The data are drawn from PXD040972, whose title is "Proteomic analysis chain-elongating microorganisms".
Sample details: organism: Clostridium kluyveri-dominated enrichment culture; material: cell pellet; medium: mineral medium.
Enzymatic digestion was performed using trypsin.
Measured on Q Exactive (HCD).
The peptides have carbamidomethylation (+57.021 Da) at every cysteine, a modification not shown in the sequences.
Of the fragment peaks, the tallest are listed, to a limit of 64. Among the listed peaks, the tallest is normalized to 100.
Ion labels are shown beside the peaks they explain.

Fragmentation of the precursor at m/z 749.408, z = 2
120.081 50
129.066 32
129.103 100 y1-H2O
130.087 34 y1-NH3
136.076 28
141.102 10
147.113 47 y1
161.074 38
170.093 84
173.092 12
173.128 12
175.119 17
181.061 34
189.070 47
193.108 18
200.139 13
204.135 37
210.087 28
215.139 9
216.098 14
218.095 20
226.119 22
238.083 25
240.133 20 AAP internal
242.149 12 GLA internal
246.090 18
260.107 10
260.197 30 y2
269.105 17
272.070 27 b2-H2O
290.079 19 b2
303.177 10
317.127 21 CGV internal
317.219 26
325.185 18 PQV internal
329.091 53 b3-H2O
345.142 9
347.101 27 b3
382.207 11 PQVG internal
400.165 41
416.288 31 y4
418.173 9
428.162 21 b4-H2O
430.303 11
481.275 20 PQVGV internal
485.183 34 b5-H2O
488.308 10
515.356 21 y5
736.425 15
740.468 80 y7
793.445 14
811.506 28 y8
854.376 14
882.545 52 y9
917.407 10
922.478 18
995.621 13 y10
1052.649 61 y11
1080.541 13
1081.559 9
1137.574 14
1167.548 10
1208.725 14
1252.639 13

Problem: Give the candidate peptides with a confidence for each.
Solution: ECGVGLAAPQVGVLK
How sure: high

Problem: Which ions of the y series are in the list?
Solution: y1, y2, y4, y5, y7, y8, y9, y10 and y11.

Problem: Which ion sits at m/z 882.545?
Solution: m/z 882.545 is identified as y9, representing the last 9 residues (AAPQVGVLK), charge 1+.